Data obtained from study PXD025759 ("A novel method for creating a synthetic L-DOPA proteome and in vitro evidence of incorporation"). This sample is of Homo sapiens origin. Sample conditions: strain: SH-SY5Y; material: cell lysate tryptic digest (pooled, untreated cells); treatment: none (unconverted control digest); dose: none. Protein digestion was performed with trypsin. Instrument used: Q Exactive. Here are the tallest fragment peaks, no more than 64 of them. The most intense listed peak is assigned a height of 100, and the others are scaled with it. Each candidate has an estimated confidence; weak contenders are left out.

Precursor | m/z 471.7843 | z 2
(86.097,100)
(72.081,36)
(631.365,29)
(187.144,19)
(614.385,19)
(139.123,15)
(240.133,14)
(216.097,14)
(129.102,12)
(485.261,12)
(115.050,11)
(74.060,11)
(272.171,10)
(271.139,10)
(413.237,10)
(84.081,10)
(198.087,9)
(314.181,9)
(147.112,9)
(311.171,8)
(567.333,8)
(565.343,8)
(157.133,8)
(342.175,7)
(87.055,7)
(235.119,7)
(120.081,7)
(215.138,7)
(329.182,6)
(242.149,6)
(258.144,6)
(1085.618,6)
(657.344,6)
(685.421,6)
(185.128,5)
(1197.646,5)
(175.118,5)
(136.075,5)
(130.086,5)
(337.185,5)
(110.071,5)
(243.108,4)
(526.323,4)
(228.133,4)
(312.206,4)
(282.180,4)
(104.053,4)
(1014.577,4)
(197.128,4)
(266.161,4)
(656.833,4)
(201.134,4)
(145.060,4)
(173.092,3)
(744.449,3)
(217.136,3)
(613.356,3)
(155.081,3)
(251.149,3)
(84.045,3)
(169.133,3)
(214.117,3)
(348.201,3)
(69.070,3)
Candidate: (carb)-TIAPALVSK
Probability correct: 85%
Other candidates: none
Calculated monoisotopic mass: 941.5546 Da; Mass error: -0.6 ppm; Explained intensity: 44%; Bonds covered: 4 of 8; Source protein: Alpha-enolase (ENO1, P06733); Protein's organism: Homo sapiens; Neutral mass: 941.554 Da; Order not fixed by the main ion series: P4-S8
Annotated peaks: 147.112 y1; 614.385 y6; 685.421 y7; 145.060 b1; 258.144 b2; 329.182 b3; 129.102 y1-H2O; 130.086 y1-NH3; 215.138 y4-NH3++; 240.133 b2-H2O; 311.171 b3-H2O; 282.180 internal IAP; 72.081 imm V; 74.060 imm T; 84.081 imm K-NH3; 86.097 imm L/I